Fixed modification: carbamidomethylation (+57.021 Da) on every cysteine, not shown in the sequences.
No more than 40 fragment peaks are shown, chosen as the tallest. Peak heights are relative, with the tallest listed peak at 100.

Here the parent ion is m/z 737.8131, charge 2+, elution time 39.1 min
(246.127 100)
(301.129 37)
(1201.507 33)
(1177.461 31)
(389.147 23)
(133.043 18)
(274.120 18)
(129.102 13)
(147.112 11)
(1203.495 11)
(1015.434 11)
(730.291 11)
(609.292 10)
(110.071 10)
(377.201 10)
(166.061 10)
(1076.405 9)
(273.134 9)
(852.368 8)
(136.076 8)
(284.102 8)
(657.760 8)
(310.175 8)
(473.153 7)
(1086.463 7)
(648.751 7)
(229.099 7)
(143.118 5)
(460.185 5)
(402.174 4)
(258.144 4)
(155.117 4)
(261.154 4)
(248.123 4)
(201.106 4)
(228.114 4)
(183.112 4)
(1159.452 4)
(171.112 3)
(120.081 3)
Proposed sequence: CIDAYNETMTEK (99%)
Calculated mass: 1473.6116 Da; Error: +0.0 ppm; Share of listed intensity explained: 56%; Bond coverage: 7 of 11; Source protein: TRPM8 channel-associated factor 1 (TCAF1, Q9Y4C2); Taxon: Homo sapiens; Neutral mass: 1473.612 Da; Residues whose order the peaks leave open: C1-I2, N6-E7, T8-M9, T10-E11
Fragment annotation:
129.10: y1-H2O
133.04: a1
136.08: Imm-Y
147.11: y1
246.13: a2
258.14: y2-H2O
274.12: b2
377.20: y3
389.15: b3
460.19: b4
609.29: y5
852.37: y7
1015.43: y8
1086.46: y9
1201.51: y10

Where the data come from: Organism of origin: Homo sapiens. Sample details: strain: K562; treatment: none (nuclear proteome); extract: nuclear extract, FASP digest; method: label-free, SAX fractionation; fraction: SAX pH 5. Fragmented by HCD.